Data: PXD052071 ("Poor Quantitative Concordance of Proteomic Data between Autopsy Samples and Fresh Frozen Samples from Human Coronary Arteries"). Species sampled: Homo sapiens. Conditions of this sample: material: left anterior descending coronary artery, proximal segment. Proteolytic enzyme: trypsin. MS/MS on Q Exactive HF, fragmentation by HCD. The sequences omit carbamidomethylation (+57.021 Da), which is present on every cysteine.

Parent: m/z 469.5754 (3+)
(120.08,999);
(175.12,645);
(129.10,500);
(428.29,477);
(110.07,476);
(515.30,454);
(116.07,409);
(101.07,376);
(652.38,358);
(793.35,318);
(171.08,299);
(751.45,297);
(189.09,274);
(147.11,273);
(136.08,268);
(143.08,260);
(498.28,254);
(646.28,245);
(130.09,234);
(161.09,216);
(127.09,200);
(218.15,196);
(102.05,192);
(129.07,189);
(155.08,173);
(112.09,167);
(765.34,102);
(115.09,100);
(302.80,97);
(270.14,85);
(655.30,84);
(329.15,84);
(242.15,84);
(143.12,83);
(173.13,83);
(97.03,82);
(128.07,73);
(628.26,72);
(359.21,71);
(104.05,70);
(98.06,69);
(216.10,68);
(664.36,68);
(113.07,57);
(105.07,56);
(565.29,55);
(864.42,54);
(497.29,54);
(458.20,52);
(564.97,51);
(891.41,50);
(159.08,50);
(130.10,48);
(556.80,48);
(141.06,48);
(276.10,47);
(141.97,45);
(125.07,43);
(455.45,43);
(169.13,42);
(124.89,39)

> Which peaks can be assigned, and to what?
102.05  imm(E)
112.09  imm(R-NH3)
120.08  imm(F)
175.12  y1
329.15  b3
458.20  b4
497.29  y4-H2O
498.28  y4-NH3
515.30  y4
628.26  b6-H2O
646.28  b6
793.35  b7

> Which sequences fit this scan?
RGN(+0.98)ETSFVPSRR
ID confidence: 98%